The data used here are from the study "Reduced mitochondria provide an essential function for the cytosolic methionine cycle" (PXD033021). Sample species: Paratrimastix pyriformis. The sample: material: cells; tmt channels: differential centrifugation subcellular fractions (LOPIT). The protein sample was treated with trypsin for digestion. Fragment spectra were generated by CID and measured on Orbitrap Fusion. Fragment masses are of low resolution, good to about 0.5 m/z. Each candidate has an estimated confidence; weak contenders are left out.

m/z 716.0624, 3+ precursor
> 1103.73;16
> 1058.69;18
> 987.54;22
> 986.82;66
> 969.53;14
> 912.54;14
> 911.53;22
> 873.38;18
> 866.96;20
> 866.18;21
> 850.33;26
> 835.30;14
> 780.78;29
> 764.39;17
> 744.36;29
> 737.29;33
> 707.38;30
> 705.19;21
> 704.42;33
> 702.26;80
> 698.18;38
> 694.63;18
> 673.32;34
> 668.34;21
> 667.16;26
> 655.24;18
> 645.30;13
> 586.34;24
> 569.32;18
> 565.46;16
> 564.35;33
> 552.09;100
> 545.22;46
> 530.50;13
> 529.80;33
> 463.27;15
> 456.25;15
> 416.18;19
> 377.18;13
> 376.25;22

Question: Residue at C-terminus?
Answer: Arginine (R).

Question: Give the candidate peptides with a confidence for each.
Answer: {"[+229.1629]-ILIVDQFSQEAQEQIR": "high, 99%"}

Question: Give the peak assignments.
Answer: y3 = 416.18; b2 = 456.25; b7^2 = 529.80; y4 = 545.22; b8-H2O^2 = 564.35; b3 = 569.32; y5-H2O = 655.24; y5 = 673.32; b10^2 = 702.26; b11^2 = 737.29; y6 = 744.36; b13^2 = 866.18; y7 = 873.38; b6 = 911.53; b6+i = 912.54; b15^2 = 986.82; b7 = 1058.69

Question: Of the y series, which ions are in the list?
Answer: y3, y4, y5, y6 and y7.